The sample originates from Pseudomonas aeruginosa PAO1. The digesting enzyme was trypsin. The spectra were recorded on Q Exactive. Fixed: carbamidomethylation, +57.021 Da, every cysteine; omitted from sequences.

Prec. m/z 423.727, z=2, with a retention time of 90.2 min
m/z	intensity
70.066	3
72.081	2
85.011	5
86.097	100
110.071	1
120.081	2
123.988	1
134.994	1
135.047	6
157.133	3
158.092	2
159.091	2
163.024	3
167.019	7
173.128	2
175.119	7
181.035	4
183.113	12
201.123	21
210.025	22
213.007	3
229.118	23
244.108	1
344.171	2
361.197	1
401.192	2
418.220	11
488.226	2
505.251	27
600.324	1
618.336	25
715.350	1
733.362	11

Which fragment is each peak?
{"immonium L/I": 86.097, "y4": 505.251, "y5": 618.336, "b2": 229.118, "a2": 201.123, "y6": 733.362, "y3": 418.220, "y1": 175.119, "immonium W": 159.091, "y2-NH3": 344.171, "y3-NH3": 401.192, "y1-NH3": 158.092, "y4-NH3": 488.226, "y6-H2O": 715.350, "y2": 361.197, "int(GW)": 244.108, "y5-H2O": 600.324}

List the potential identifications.
LDLSGWR (prob. 99%)